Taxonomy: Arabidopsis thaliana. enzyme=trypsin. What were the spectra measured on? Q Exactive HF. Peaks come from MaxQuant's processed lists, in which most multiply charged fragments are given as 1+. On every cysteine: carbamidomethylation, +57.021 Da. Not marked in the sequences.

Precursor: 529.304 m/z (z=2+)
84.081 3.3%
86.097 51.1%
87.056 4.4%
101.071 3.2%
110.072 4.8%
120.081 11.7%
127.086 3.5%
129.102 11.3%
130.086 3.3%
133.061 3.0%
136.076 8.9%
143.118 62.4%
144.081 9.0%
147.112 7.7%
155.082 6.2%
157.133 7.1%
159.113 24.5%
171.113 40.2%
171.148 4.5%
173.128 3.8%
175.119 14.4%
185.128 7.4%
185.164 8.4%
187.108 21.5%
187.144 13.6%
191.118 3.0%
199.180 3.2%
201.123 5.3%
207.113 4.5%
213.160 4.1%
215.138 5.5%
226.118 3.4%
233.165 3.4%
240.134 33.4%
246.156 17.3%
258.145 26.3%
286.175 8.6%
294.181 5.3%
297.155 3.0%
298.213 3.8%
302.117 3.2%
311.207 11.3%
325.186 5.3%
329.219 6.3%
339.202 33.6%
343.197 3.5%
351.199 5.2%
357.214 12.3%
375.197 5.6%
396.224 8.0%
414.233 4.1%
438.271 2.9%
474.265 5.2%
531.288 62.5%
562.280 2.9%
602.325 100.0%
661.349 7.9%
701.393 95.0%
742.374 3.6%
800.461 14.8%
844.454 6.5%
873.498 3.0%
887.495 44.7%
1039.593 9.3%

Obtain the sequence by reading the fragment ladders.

The uncharged mass of the precursor at m/z 529.304 (2+) is 1056.593 Da.

y ladder from the C-terminus, baseline water + proton = 19.018:
y1 175.119: +156.101 = R
y2 246.156: +71.037 = A
y3 375.197: +129.041 = E
y4 474.265: +99.068 = V
y5 531.288: +57.023 = G
y6 602.325: +71.037 = A
y7 701.393: +99.068 = V
y8 800.461: +99.068 = V
y9 887.495: +87.034 = S
Step from the final y ion to the whole peptide (MH+): 170.11 = a gap that could be A + V, or G + L/I

b ladder from the N-terminus, baseline proton = 1.007:
b2 171.113: +170.106 = a gap that could be A + V, or G + L/I
b3 258.145: +87.032 = S
b4 357.214: +99.069 = V

Together the steps give <170.106>SVVAGVEAR, with each open stretch written as its mass.

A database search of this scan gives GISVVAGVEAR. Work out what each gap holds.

GI weighs 170.106, for the gap of 170.106.
Peptide mass: 1056.593 Da (calculated).

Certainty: high
Peak labels:
175.12 y1
246.16 y2
375.20 y3
474.27 y4
531.29 y5
602.33 y6
701.39 y7
351.20 y7++
800.46 y8
887.50 y9
171.11 b2
258.15 b3
357.21 b4
240.13 b3-H2O
339.20 b4-H2O
438.27 b5-H2O
143.12 a2
329.22 a4
159.11 internal SV-CO
173.13 internal IS-CO
187.11 internal SV
201.12 internal IS
286.18 internal SVV
86.10 imm(L/I)